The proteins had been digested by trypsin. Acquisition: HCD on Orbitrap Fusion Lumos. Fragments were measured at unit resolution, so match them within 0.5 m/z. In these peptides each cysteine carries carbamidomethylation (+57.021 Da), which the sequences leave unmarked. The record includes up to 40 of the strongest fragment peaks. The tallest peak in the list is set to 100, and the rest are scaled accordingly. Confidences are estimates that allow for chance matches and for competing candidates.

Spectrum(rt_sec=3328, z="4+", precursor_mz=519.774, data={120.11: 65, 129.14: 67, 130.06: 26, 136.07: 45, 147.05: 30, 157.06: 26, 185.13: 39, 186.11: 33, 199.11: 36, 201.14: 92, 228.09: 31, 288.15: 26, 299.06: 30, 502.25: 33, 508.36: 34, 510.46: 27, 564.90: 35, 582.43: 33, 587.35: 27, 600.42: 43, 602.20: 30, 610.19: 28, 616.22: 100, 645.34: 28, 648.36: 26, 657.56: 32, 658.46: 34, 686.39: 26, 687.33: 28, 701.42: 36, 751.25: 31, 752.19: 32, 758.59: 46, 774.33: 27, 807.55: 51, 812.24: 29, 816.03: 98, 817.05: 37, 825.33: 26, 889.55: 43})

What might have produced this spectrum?
INAFDNSDALLKENDRLK, probability 0.99

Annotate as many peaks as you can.
120.11: imm F | 129.14: y(1)-H2O | 147.05: y(1) | 228.09: b(2) | 299.06: b(3) | 508.36: y(8)(2+) | 564.90: y(9)(2+) | 600.42: y(10)(2+) | 645.34: y(5) | 701.42: y(12)(2+) | 758.59: y(13)(2+) | 774.33: y(6) | 816.03: y(14)(2+) | 889.55: y(15)(2+)

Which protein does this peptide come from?
Uncharacterized protein (A0A913XQA7), residues 1721 to 1738.

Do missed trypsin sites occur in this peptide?
Missed cleavages: 2; C-terminal to K12 and R16.

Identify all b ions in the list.
b2 and b3.

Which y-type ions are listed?
y1, y5, y6, y8, y9, y10, y12, y13, y14 and y15.